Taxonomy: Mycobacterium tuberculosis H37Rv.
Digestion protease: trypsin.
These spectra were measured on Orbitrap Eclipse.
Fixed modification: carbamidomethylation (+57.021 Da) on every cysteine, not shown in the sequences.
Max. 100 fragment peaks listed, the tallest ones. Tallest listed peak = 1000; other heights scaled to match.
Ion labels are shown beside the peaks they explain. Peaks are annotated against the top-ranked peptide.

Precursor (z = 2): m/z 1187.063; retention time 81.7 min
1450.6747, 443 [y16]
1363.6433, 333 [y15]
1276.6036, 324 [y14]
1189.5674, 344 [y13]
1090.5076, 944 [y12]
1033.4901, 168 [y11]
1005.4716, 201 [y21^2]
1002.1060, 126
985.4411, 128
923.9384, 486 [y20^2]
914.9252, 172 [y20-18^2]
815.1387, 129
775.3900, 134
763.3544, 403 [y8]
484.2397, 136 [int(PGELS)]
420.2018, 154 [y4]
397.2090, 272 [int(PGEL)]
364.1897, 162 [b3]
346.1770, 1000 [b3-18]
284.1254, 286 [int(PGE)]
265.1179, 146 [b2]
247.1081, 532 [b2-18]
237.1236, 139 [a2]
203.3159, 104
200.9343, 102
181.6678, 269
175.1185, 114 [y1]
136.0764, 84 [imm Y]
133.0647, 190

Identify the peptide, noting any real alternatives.
YTVYPGELSSSVGGNVGTNAGGMR
Confidence: 99%
Other candidates: none found

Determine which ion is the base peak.
The ion observed at m/z 346.1770 is b3-18. It represents the first 3 residues (YTV), charge 1+ after loss of water.